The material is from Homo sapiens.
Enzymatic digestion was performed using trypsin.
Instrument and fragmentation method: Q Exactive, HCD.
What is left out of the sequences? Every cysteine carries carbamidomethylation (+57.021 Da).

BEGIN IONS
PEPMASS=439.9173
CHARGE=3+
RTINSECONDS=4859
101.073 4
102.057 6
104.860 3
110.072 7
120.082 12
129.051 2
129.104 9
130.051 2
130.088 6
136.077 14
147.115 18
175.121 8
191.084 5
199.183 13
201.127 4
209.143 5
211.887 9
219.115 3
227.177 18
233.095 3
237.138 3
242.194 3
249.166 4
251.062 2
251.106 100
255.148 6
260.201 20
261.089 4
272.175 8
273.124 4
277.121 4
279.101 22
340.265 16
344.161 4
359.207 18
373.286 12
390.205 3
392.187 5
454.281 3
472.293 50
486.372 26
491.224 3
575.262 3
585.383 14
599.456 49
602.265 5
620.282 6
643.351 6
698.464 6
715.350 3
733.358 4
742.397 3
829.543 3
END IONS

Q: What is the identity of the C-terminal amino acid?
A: Arginine (R)

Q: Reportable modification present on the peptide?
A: Nope.

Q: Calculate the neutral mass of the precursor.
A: In daltons, 1316.730, from (m/z − 1.00728) × 3.

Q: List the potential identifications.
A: SGQAFELILSPR (high)

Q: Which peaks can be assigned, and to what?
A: 101.073 -> immonium Q | 102.057 -> immonium E | 120.082 -> immonium F | 175.121 -> y1 | 255.148 -> y2-17 | 272.175 -> y2 | 273.124 -> b3 | 340.265 -> LIL internal | 344.161 -> b4 | 359.207 -> y3 | 390.205 -> FEL internal | 454.281 -> y4-18 | 472.293 -> y4 | 491.224 -> b5 | 585.383 -> y5 | 602.265 -> b6-18 | 620.282 -> b6 | 698.464 -> y6 | 715.350 -> b7-18 | 733.358 -> b7

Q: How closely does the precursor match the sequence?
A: The expected m/z is 439.9102, making the error +16.1 ppm.

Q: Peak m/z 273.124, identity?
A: m/z 273.124 represents b3, namely the first 3 residues (SGQ), charge 1+.